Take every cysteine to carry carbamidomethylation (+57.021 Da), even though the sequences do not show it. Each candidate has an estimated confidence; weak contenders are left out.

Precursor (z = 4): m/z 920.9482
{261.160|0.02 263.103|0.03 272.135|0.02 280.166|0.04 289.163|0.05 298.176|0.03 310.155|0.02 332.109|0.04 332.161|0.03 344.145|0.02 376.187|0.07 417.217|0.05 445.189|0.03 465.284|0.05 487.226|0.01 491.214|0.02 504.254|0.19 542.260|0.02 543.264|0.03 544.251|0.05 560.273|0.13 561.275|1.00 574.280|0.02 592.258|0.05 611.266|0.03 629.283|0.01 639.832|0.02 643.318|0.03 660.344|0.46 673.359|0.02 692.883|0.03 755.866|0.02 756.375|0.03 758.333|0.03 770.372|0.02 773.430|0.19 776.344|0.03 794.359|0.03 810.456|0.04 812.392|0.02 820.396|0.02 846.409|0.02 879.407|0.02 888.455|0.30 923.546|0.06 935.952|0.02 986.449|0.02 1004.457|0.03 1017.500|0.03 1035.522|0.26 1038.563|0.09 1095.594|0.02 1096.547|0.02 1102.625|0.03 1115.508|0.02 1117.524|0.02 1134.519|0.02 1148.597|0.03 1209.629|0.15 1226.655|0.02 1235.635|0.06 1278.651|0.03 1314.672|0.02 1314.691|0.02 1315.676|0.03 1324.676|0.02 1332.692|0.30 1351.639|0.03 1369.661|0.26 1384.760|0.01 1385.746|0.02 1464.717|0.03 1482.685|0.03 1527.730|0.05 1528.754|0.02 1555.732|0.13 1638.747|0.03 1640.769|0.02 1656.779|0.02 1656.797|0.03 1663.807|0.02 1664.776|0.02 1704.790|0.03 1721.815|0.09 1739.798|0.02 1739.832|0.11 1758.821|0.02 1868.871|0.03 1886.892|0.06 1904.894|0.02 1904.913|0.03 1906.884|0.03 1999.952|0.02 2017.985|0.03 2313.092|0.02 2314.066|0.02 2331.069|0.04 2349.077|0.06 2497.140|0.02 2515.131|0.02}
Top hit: LLTHPTFIDGNCWTTFIDDTPSLFDLVGSQNR
Certainty: very high
Alternative assignments: n/a
Mods: only the fixed ones; Molecular formula: C165H246N42O52S; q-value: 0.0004; Protein's organism: Sordaria macrospora; Precursor neutral mass: 3679.764 Da; Peptide ends: one end was not made by the enzyme
Peaks accounted for:
  561.275 y5+
  660.344 y6+
  1332.692 y12+
  888.455 y8+
  1035.522 y9+
  1369.661 b12+
  773.430 y7+
  504.254 y4+
  1209.629 b11+
  560.273 internal PSLFD
  1555.732 b13+
  1739.832 b15-H2O+
  1038.563 b9+
  376.187 internal FID
  1886.892 b16-H2O+
  923.546 b8+
  2349.077 b20+
  1235.635 y11+
  544.251 y5-NH3+
  417.217 y3+
  465.284 b4+
  289.163 y2+
  2331.069 b20-H2O+
  810.456 b7+
  332.109 internal DDT
  280.166 internal PSL-H2O
  2017.985 b17+
  1315.676 y12-NH3+
  543.264 y5-H2O+
  1148.597 y10+
  298.176 internal PSL
  643.318 y6-NH3+
  1017.500 y9-H2O+
  263.103 internal FD
  1351.639 b12-H2O+
  673.359 internal PSLFDL
  879.407 b15++
  272.135 y2-NH3+
  1999.952 b17-H2O+
  1095.594 b10+
  1314.672 y12-H2O+
  491.214 internal FIDD
  261.160 internal FI
  1115.508 b19-H2O++
  820.396 b14-NH3++
  344.145 internal IDD
  1904.894 b16+
  1663.807 y15+
  2515.131 b22-H2O+
  1656.779 b14+
  487.226 y4-NH3+

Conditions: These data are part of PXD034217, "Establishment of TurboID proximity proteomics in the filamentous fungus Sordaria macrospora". This one is from Sordaria macrospora. Digestion of the proteins employed trypsin. Data were collected on Q Exactive HF. Processing: isotope clusters collapsed and converted to charge 1; other peaks left as measured.